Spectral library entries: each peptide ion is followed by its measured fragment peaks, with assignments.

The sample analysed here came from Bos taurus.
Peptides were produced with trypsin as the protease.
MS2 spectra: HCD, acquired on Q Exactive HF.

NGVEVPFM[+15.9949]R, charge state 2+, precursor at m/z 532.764
141.102 13
142.586 9
147.113 49
172.071 34 b2
173.128 31
175.119 32 y1
185.802 10
187.107 10
201.123 19
213.421 10
216.069 45
216.095 100
226.082 15
226.119 25
229.120 14
230.895 9
239.886 10
244.093 36
248.159 12
271.140 28 b3
303.984 44
366.163 9
403.688 18
433.217 16
474.769 11
502.279 14 y4-CH4SO
510.738 43
514.294 12
566.275 28 y4
586.224 16
601.352 15
630.049 11
654.416 24
665.342 21 y5
685.292 33
719.371 13
721.391 15
730.382 31 y6-CH4SO
731.396 13
776.380 11 y6-H2O
794.386 38 y6
818.427 12
917.425 11
Reliability: 0.99

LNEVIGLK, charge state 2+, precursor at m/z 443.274
143.118 22
147.113 39 y1
157.134 8
170.060 6
171.113 18
173.129 11
175.119 16
183.113 29
185.129 6
185.165 17
186.126 5
197.129 30
199.181 7
200.139 7 a2
201.123 56
211.108 24 b2-NH3
213.032 7
215.140 11
218.150 11
225.124 6
228.134 35 b2
229.118 10
229.156 7
230.151 9
233.165 72
239.093 5
244.093 7
260.196 13 y2
261.160 16
277.047 6
279.096 6
280.135 5
294.148 13
298.201 6
303.968 10
304.011 13
317.219 40 y3
340.149 7 b3-NH3
343.161 11 NEV internal
357.177 10 b3
357.250 23
361.194 13
365.218 18
393.213 8
399.220 5
411.224 28
425.188 22
430.303 63 y4
434.760 6 prec-NH3^2
439.221 6 b4-NH3
456.246 6 b4
456.319 5
460.260 6
472.288 15
480.248 22
513.270 6
524.255 6
529.368 26 y5
557.365 6
561.309 38
602.348 5
625.304 43
640.405 13 y6-H2O
643.307 30
658.414 92 y6
667.423 9
668.417 7
674.389 12
689.194 9
689.317 7
714.411 15
715.427 17
738.398 8
755.436 25 y7-NH3
756.418 7
772.455 100 y7
789.456 7
Reliability: 0.99